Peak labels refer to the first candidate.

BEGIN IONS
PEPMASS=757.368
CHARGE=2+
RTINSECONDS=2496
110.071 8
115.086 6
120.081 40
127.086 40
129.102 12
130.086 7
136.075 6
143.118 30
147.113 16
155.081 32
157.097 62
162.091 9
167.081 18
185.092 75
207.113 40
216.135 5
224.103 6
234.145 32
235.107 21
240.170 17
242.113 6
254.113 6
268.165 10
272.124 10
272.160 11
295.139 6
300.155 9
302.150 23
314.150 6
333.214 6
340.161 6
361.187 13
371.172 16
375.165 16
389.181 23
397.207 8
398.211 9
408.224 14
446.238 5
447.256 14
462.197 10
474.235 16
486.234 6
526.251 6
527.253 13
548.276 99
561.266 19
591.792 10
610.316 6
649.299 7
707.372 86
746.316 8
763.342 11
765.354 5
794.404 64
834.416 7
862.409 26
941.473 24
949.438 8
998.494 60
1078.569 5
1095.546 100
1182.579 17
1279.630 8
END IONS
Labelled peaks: 147.113 -> y1 | 234.145 -> y2 | 333.214 -> y3 | 447.256 -> y4 | 610.316 -> y5 | 707.372 -> y6 | 794.404 -> y7 | 941.473 -> y8 | 998.494 -> y9 | 1095.546 -> y10 | 548.276 -> y10^2 | 1182.579 -> y11 | 591.792 -> y11^2 | 1279.630 -> y12 | 235.107 -> b2 | 129.102 -> y1-H2O | 130.086 -> y1-NH3 | 216.135 -> y2-H2O | 314.150 -> b3-H2O | 207.113 -> a2 | 127.086 -> internal PG-CO | 155.081 -> internal PG | 157.097 -> internal SP-CO | 167.081 -> internal SP-H2O | 185.092 -> internal SP | 224.103 -> internal SPG-H2O | 242.113 -> internal SPG | 254.113 -> internal SPS-H2O | 272.124 -> internal SPS | 302.150 -> internal PGF | 375.165 -> internal PYN | 389.181 -> internal SPGF | 462.197 -> internal SPYN | 474.235 -> internal PYNV | 486.234 -> internal PSPGF | 561.266 -> internal PYNVS | 649.299 -> internal PGFSPY | 120.081 -> Imm-F | 136.075 -> Imm-Y
Ranked matches: {"FSPSPGFSPYNVSK": "very high"}
Modified residues: none
Calculated mass: 1512.7249 Da

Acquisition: Material from Homo sapiens was analysed. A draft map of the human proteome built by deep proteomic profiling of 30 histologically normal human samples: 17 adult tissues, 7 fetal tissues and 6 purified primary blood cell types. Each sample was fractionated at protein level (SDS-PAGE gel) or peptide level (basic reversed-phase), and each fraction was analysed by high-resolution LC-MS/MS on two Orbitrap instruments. The data were collected using HCD fragmentation.